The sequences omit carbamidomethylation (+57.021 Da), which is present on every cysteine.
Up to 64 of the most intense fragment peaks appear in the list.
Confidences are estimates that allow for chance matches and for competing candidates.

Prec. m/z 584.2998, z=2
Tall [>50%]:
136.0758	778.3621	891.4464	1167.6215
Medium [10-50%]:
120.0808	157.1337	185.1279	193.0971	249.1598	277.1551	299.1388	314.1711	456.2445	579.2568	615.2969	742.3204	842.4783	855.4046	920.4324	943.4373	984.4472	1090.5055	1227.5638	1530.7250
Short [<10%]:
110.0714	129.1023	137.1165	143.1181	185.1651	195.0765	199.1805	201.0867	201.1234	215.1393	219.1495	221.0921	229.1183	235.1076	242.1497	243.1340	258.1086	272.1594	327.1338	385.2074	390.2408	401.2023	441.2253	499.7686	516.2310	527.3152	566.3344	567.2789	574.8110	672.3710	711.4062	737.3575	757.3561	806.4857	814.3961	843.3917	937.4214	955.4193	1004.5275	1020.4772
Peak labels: Y immonium = 136.0758, y1 = 185.1279, a2 = 249.1598, y2 = 272.1594, b2 = 277.1551, b3 = 390.2408, y3 = 401.2023, y4 = 516.2310, y5 = 615.2969, y6 = 778.3621, y7 = 891.4464, y8 = 1004.5275
Proposed sequence: YLIYVDESR(+10.01) (almost certain)
Mods: a heavy SILAC label on R9; Chemical formula: C47[13C]6H80N8[15N]4O17; Bond coverage: 8 of 8; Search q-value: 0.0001; Species: Homo sapiens; Measured neutral mass: 1166.585 Da

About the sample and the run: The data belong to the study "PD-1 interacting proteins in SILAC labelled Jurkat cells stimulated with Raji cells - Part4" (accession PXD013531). The sample was prepared from Homo sapiens. The sample: strain: Jurkat T cells with heavy-labelled Raji B cells; material: PD-1-OST affinity-purified complexes from cell lysate; extract: Strep-Tactin affinity purification. Proteolysis: trypsin. Run on Orbitrap Fusion Lumos. Processing: isotope clusters collapsed and converted to charge 1; other peaks left as measured.